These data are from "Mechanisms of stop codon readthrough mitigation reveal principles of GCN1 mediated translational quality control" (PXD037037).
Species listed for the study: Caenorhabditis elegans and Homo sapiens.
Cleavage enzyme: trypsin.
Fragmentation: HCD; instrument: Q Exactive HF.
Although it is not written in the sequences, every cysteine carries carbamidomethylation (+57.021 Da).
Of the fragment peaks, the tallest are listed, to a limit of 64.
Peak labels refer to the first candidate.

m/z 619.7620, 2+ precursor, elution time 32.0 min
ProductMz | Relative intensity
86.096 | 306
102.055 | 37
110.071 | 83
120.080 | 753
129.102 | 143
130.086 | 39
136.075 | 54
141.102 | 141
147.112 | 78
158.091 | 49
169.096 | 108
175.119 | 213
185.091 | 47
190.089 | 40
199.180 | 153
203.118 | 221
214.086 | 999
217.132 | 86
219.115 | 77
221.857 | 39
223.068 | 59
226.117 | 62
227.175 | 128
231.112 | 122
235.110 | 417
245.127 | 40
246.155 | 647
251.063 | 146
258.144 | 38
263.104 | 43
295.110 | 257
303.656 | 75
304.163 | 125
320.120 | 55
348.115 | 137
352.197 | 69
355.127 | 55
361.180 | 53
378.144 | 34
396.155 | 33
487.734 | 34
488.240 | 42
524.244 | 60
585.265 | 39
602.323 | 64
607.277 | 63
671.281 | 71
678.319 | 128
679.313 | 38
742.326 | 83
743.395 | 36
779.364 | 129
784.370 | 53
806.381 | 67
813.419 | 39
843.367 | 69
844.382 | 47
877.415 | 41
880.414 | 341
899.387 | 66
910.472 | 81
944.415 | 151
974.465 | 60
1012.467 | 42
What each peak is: y1 +R at 175.12, y2 +A at 246.16, y3 +D at 361.18, y4 +Y at 524.24, y5 +M(+15.99) at 671.28, y6 +A at 742.33, y7 +T at 843.37, y8 +T at 944.42, b2 +FM(+15.99) at 295.11, b3 +T at 396.16, y1-NH3 at 158.09, y6-CH4SO at 678.32, y7-CH4SO at 779.36, y8-CH4SO at 880.41, b2-CH4SO at 231.11, b3-H2O at 378.14, imm F at 120.08, imm Y at 136.08
Proposed peptide: FM(+15.99)TTAM(+15.99)YDAR
Confidence in the match: very high
Calculated mass: 1237.5107 Da | Error: -1.0 ppm | Matched intensity: 40% | Bond coverage: 8 of 9 | Taxon: Homo sapiens | Observed mass: 1237.509 Da | Residues whose order the peaks leave open: F1-M2